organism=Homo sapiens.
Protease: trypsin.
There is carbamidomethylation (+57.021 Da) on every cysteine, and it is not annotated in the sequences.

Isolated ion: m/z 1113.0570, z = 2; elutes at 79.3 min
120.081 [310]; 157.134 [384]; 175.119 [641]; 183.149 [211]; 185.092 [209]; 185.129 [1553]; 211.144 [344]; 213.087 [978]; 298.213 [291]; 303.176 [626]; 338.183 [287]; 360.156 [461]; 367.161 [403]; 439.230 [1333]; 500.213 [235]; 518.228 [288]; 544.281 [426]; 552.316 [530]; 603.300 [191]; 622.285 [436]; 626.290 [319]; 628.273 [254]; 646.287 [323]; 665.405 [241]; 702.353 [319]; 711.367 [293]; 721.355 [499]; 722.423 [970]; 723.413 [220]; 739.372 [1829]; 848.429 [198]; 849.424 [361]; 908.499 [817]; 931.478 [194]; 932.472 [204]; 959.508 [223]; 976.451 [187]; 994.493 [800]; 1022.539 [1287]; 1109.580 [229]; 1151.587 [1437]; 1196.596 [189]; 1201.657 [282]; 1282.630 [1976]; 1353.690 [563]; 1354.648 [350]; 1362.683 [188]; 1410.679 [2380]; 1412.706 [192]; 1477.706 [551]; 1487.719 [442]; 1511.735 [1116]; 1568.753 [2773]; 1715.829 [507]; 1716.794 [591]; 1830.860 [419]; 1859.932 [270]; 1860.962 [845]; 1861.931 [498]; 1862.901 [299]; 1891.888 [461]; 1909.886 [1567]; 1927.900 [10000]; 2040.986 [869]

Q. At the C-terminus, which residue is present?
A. Arginine (R).

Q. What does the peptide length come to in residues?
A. It has 20 residues.

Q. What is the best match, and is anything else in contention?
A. IAIPDFGTGAMENWGLITYR
Estimated confidence: almost certain, 99%

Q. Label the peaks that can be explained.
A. 120.081: imm(F), 157.134: a2, 175.119: y1, 183.149: int. IP-CO, 185.092: int. PD-CO, 185.129: b2, 211.144: int. IP, 213.087: int. PD, 298.213: b3, 338.183: y2, 360.156: int. PDF, 439.230: y3, 518.228: int. PDFGT, 552.316: y4, 665.405: y5, 722.423: y6, 908.499: y7, 1022.539: y8, 1151.587: y9, 1282.630: y10, 1410.679: y12, 1511.735: y13, 1568.753: y14, 1715.829: y15, 1830.860: y16, 1909.886: y17-H2O, 1927.900: y17, 2040.986: y18

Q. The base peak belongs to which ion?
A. It is y17 at m/z 1927.900: the last 17 residues (PDFGTGAMENWGLITYR), charge 1+.

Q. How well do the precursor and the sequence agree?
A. That is an error of +0.3 ppm, since the calculated m/z is 1113.0566.